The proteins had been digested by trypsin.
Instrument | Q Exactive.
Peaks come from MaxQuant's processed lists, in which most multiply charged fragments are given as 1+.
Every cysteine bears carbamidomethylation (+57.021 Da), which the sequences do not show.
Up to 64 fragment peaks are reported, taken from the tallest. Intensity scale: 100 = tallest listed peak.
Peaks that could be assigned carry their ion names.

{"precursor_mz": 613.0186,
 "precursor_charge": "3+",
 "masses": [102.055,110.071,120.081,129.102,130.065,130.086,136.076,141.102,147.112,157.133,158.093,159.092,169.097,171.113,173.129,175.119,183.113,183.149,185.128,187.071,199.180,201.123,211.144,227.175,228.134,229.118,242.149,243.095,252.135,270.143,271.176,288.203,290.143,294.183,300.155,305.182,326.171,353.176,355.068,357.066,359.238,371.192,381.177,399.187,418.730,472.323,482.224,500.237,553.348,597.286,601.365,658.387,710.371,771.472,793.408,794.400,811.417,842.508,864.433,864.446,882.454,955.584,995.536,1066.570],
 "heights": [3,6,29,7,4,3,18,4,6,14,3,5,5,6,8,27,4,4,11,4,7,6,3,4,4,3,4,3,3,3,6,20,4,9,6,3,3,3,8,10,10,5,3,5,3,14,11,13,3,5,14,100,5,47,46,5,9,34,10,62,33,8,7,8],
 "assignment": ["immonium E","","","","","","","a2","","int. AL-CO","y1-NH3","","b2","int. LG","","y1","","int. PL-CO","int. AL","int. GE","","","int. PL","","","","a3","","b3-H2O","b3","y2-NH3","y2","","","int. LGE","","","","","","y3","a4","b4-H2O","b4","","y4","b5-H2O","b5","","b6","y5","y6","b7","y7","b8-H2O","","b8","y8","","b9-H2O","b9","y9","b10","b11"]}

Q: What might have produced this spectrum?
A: PATETPLTALALGELAIR
Assignment confidence: almost certain